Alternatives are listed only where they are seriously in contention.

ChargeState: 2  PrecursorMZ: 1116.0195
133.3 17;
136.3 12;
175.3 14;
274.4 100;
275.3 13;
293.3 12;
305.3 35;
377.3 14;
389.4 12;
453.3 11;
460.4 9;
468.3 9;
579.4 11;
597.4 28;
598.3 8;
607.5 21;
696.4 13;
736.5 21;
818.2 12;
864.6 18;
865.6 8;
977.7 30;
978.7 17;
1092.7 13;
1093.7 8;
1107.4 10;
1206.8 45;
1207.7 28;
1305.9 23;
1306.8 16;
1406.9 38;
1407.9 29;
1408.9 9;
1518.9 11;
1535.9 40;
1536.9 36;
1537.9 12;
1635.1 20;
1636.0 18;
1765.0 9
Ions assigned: 136.3: immonium Y | 175.3: y1 | 274.4: y2 | 305.3: b3 | 389.4: y3 | 460.4: y4 | 468.3: b4 | 579.4: b5-H2O | 597.4: b5 | 598.3: b5 isotope | 607.5: y5 | 696.4: b6 | 736.5: y6 | 818.2: y14++ | 864.6: y7 | 865.6: y7 isotope | 977.7: y8 | 978.7: y8 isotope | 1092.7: y9 | 1093.7: y9 isotope | 1107.4: p-H2O++ | 1206.8: y10 | 1207.7: y10 isotope | 1305.9: y11 | 1306.8: y11 isotope | 1406.9: y12 | 1407.9: y12 isotope | 1518.9: y13-NH3 | 1535.9: y13 | 1536.9: y13 isotope | 1635.1: y14 | 1636.0: y14 isotope
Suggested sequence: SGC(+57.02)YEVETVNDLKEFADVR
Confidence: 99%
Modifications: carbamidomethylation on C3
Theoretical neutral mass: 2230.0212 Da
Explained intensity: 88%
Backbone bonds with an ion: 16 of 18
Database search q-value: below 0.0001
Taxon: Toxoplasma gondii
Residues the ladder does not order: S1-C3

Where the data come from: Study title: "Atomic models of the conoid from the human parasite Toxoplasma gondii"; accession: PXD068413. organism=Toxoplasma gondii. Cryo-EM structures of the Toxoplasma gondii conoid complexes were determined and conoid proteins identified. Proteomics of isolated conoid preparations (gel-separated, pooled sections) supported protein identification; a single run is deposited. The peptides result from digestion with trypsin. MS used: Orbitrap Eclipse. Fragments were measured at unit resolution, so match them within 0.5 m/z.